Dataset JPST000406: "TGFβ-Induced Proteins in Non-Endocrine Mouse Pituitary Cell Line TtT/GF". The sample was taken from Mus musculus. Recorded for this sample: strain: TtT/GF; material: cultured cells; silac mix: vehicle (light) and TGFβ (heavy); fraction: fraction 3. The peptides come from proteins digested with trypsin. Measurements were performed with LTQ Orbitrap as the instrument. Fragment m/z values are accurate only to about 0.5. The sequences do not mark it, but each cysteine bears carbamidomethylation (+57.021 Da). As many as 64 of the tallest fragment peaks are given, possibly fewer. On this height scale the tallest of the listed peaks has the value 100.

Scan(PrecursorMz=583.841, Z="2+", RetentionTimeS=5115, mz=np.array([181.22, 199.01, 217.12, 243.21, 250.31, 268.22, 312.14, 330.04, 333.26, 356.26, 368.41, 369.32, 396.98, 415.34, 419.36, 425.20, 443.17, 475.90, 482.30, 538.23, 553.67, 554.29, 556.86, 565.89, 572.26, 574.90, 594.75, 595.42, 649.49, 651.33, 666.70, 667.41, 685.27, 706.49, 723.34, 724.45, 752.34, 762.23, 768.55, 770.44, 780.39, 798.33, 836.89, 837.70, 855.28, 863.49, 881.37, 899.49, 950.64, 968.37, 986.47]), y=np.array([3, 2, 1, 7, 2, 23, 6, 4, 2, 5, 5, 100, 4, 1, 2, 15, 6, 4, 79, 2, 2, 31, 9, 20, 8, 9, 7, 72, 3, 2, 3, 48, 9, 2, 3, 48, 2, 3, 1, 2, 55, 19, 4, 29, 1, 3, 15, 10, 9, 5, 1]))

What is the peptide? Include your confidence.
ESILELITSR[Label:13C(6)]
How sure: almost certain, 99%
Runners-up: -

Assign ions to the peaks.
181.22 is y1 | 199.01 is b2-H2O | 217.12 is b2 | 268.22 is y2 | 312.14 is b3-H2O | 330.04 is b3 | 369.32 is y3 | 419.36 is y7^2 | 425.20 is b4-H2O | 443.17 is b4 | 475.90 is y8^2 | 482.30 is y4 | 554.29 is b5-H2O | 572.26 is b5 | 574.90 is prec-H2O^2 | 595.42 is y5 | 667.41 is b6-H2O | 685.27 is b6 | 724.45 is y6 | 770.44 is a7 | 780.39 is b7-H2O | 798.33 is b7 | 837.70 is y7 | 881.37 is b8-H2O | 899.49 is b8 | 950.64 is y8 | 986.47 is b9